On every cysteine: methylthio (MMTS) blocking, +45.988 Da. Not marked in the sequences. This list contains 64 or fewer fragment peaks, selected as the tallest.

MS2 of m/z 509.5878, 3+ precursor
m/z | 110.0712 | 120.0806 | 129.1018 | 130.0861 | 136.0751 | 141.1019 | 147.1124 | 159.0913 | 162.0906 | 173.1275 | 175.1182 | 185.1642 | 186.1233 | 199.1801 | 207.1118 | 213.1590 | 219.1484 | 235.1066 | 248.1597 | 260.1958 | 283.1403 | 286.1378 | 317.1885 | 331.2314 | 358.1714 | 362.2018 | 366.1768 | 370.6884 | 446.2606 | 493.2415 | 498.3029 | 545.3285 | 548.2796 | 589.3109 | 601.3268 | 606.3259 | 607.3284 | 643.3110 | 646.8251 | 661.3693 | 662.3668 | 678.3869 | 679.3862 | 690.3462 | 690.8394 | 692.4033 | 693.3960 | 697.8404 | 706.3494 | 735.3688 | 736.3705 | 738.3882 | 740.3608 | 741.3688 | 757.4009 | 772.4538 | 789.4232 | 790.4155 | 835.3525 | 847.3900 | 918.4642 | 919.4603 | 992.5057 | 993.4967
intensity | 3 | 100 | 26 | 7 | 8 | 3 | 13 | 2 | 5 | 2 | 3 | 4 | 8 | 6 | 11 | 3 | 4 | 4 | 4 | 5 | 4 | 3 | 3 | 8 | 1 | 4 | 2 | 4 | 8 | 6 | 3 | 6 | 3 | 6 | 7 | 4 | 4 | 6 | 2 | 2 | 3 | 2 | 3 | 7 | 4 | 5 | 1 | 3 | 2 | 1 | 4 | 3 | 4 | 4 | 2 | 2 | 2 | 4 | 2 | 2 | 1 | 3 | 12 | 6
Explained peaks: [(120.0806, "imm. F"), (129.1018, "y1-H2O+"), (130.0861, "y1-NH3+"), (147.1124, "y1+"), (186.1233, "internal GK"), (207.1118, "a2+"), (235.1066, "b2+"), (260.1958, "y2+"), (286.1378, "internal VDA"), (331.2314, "y3+"), (358.1714, "internal DGKG"), (446.2606, "y4+"), (545.3285, "y5+"), (589.3109, "y11++"), (646.8251, "y12++"), (690.3462, "y13++"), (692.4033, "y6+"), (835.3525, "b8+"), (918.4642, "y8-NH3+"), (992.5057, "y9+")]
Rank 1: FSDGKGNEFVDALK, very strong
PTMs: none
Elemental formula: C68H103N17O23
Precursor mass error: +0.2 ppm
Matched intensity: 61%
Bond coverage: 10 of 13
Source protein: 25S rRNA (adenine(645)-N(1))-methyltransferase (RRP8, P38961)
Residues: 305-318
Organism: Saccharomyces cerevisiae
Precursor neutral mass: 1525.742 Da

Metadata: The sample derives from Saccharomyces cerevisiae. Conditions of this sample: material: whole cell lysate, affinity pulldown eluate; medium: YPD; time: mid-exponential phase. Proteins were digested with trypsin. Acquisition instrument: Q Exactive.